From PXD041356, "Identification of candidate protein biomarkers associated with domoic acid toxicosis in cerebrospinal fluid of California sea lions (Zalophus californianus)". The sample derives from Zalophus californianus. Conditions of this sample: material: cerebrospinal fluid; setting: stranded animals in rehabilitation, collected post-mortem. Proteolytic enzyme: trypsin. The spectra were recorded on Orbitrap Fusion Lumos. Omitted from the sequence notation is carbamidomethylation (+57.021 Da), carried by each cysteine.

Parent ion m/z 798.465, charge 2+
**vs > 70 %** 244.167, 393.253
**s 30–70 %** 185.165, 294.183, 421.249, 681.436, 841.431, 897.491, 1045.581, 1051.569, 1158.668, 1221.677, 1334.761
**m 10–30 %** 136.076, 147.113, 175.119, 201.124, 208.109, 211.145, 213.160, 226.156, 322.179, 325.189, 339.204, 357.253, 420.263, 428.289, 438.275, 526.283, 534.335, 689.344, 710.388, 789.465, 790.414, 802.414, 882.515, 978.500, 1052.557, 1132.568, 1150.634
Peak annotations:
m/z 136.076: imm(Y)
m/z 147.113: y1
m/z 185.165: internal LV-CO
m/z 208.109: b2-H2O
m/z 211.145: internal PL
m/z 213.160: internal LV
m/z 226.156: y2-H2O
m/z 244.167: y2
m/z 322.179: b3-NH3
m/z 325.189: internal PGVA
m/z 339.204: b3
m/z 357.253: y3
m/z 420.263: b4-H2O
m/z 421.249: b4-NH3
m/z 428.289: y4
m/z 438.275: b4
m/z 534.335: b5-NH3
m/z 681.436: y7
m/z 789.465: p-H2O^2
m/z 882.515: y9
m/z 897.491: b8-H2O
m/z 1045.581: y10
m/z 1051.569: b10-H2O
m/z 1052.557: b10-NH3
m/z 1150.634: b11-H2O
m/z 1158.668: y11
m/z 1221.677: b12-H2O
m/z 1334.761: b13-H2O
Likeliest peptide: QPLVIYSNPGVALPK - 0.99
Mods: none
Elemental formula: C75H122N18O20
Intensity explained: 74%
Protein match: Carnitine O-acetyltransferase (CRAT, A0A6J2EPY6)
Location: 112-126
Protein's organism: Zalophus californianus